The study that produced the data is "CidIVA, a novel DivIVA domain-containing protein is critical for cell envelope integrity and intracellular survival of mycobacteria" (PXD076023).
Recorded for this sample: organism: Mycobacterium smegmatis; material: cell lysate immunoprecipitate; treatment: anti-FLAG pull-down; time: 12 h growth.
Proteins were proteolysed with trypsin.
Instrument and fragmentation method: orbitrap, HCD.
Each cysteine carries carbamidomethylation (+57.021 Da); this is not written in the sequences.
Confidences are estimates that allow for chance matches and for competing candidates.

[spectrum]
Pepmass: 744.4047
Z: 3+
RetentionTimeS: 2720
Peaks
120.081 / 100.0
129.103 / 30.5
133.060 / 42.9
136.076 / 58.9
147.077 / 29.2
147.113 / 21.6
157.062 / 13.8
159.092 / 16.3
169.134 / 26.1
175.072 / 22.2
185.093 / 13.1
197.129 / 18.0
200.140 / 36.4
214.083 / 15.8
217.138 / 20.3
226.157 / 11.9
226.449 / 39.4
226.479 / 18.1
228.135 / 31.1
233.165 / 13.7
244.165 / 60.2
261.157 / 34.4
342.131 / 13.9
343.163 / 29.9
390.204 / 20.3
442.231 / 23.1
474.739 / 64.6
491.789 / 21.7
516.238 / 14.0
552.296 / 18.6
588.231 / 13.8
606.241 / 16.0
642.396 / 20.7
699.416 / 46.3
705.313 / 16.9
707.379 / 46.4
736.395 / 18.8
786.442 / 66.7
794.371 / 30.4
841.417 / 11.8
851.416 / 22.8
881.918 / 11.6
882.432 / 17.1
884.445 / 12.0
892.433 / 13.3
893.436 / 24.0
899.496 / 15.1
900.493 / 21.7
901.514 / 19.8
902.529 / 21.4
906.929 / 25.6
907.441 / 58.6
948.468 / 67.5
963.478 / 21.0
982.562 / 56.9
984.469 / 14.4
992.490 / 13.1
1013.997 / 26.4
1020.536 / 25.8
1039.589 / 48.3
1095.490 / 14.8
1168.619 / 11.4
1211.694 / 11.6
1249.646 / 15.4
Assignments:
642.396	y6
699.416	y7
786.442	y8
982.562	y10
491.789	y10^2
1039.589	y11
1211.694	y13
794.371	b7
907.441	b8
1020.536	b9
1249.646	b12
900.493	b18^2
552.296	b10-H2O^2
ID: IGHEVEEIITAGPVSGPLTVGR
Estimated confidence: 90%
Modified residues: none
Monoisotopic mass: 2230.1957 Da
Matched intensity: 25%
Backbone bonds with an ion: 9 of 21
Measured neutral mass: 2230.192 Da